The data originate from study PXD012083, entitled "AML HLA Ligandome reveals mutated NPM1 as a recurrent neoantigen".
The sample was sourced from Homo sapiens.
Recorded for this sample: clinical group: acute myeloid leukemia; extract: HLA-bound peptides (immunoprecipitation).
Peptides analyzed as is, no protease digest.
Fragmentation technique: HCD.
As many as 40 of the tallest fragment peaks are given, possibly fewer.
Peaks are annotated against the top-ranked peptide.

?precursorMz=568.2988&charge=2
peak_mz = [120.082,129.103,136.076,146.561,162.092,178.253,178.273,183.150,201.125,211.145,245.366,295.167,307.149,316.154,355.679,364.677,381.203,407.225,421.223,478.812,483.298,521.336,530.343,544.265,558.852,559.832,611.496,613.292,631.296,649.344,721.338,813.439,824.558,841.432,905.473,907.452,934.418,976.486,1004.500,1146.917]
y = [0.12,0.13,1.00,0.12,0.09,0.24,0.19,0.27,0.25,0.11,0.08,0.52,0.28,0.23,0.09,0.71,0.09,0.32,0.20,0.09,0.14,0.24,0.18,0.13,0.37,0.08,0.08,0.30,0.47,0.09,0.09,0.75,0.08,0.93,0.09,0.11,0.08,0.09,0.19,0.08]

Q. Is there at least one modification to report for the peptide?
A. None.

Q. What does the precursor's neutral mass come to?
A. (m/z − 1.00728) × 2 = 1134.583 Da.

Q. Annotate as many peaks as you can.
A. y2 +YL at 295.167, b3 +RSH at 381.203, b4 +Y at 544.265, b5 +S at 631.296, b5++ at 316.154, b6++ +P at 364.677, b7 +I at 841.432, b7++ at 421.223, b8 +Y at 1004.500, b5-H2O at 613.292, b5-H2O++ at 307.149, a7 at 813.439, internal PI-CO at 183.150, internal PI at 211.145, immonium Y at 136.076

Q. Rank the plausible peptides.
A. RSHYSPIYL
Certainty: 98%